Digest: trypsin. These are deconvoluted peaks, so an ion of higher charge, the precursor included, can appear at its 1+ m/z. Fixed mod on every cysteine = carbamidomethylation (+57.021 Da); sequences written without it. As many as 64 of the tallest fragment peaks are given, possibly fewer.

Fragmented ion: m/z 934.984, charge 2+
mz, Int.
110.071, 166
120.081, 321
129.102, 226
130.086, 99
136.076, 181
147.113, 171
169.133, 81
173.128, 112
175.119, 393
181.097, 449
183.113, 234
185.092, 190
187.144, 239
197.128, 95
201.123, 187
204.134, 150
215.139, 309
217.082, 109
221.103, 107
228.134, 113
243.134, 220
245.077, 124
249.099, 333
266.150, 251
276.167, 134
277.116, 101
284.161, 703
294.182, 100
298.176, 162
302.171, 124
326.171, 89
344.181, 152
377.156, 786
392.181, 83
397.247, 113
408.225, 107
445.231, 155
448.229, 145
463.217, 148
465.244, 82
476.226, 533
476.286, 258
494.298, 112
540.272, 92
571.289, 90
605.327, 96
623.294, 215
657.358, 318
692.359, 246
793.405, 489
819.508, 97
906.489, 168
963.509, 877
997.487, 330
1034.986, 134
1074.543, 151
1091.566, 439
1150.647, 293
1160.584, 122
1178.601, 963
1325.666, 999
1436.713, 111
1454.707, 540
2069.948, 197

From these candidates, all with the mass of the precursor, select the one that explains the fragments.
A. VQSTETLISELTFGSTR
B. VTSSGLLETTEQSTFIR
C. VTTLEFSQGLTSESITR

VTTLEFSQGLTSESITR, labeled C. Series b and y, matched ions: 4 for A, 2 for B and 14 for C.

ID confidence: 99%
Assigned peaks:
1325.666  y12
1178.601  y11
963.509  y9
284.161  b3-H2O
1454.707  y13
793.405  y7
1091.566  y10
175.119  y1
120.081  immonium F
215.139  int(TL)
476.286  y4
692.359  y6
187.144  int(TL-CO)
183.113  b2-H2O
243.134  int(LE)
201.123  b2
906.489  y8
445.231  y8-NH3++
344.181  int(TLE)
1074.543  y10-NH3
276.167  y2
302.171  b3
1160.584  b11-NH3
397.247  b4-H2O
173.128  a2
1436.713  y13-H2O
217.082  int(SE)
277.116  int(EF)
605.327  y5
197.128  int(TL-H2O)
326.171  int(TLE-H2O)